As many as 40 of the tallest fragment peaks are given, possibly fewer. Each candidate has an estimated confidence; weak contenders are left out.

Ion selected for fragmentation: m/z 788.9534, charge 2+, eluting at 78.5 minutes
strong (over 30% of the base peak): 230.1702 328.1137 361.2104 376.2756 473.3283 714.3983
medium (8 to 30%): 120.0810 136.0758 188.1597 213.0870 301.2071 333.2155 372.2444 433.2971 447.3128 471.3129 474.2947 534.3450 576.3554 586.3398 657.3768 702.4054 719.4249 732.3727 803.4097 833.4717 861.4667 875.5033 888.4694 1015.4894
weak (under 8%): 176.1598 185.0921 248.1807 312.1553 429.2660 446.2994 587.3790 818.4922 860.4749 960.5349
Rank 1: (tmt)-MLLDGEIEAK(tmt)
Certainty: secure, 99%
Competing matches: none close
Modifications: a TMT 6/10/11-plex tag on the N-terminus and a TMT 6/10/11-plex tag on K10
Chemical formula: C64[13C]8H123N13[15N]2O21S
Calculated mass: 1575.8948 Da
Explained intensity: 41%
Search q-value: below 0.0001
Protein's organism: Mus musculus
Stretches of unproven order: G5-E6
Explained peaks:
376.2756  y1 +K(tmt)
447.3128  y2 +A
576.3554  y3 +E
875.5033  y6 +GEI
361.2104  b1 +(tmt)-M
474.2947  b2 +L
587.3790  b3 +L
702.4054  b4 +D
888.4694  b6 +GE
333.2155  a1
446.2994  a2
860.4749  a6
230.1702  whole tag

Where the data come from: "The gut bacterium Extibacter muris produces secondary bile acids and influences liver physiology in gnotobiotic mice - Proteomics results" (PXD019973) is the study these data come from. Origin (species): Mus musculus. Sample conditions: material: liver. Enzymatic digestion was performed using trypsin. What were the spectra measured on? Q Exactive HF.